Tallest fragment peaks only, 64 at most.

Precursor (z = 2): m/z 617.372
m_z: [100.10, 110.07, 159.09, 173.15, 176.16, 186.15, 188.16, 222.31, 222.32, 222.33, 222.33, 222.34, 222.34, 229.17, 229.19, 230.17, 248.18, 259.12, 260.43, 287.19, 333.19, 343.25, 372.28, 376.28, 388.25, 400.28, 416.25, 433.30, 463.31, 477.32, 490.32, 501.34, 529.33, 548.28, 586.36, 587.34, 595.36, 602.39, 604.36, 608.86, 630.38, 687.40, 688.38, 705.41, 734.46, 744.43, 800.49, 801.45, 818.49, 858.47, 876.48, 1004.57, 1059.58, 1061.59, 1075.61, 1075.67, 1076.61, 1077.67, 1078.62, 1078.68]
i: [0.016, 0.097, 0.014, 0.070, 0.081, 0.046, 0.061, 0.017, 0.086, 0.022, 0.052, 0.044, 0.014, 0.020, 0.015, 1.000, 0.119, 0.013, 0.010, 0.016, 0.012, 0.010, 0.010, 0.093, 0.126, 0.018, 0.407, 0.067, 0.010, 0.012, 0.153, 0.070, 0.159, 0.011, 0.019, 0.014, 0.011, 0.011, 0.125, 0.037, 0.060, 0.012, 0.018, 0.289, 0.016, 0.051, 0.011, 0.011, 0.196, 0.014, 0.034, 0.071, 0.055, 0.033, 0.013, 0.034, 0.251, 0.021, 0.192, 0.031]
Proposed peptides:
1) (tmt)-WITNGGK(tmt) (secure)
Modifications: a TMT 6/10/11-plex tag on the N-terminus and a TMT 6/10/11-plex tag on K7 | Elemental formula: C51[13C]8H94N12[15N]2O14 | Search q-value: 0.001 | Protein: Medium-chain specific acyl-CoA dehydrogenase, mitochondrial (Acadm, P45952) | Position in protein: 191-197 | Protein's organism: Mus musculus | Measured neutral mass: 1232.729 Da | Order taken from the database: none
Explained peaks:
376.28: y1+
433.30: y2+
490.32: y3+
604.36: y4+
705.41: y5+
818.49: y6+
416.25: b1+
529.33: b2+
630.38: b3+
744.43: b4+
801.45: b5+
858.47: b6+
586.36: y4-H2O+
587.34: y4-NH3+
687.40: y5-H2O+
688.38: y5-NH3+
800.49: y6-H2O+
388.25: a1+
501.34: a2+
602.39: a3+
608.86: p-NH3++
159.09: imm. W
230.17: intact tag

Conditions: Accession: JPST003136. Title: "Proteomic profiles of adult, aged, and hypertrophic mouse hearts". The origin of the sample is Mus musculus. enzyme=trypsin. The instrument was Q Exactive, and the fragmentation method was HCD.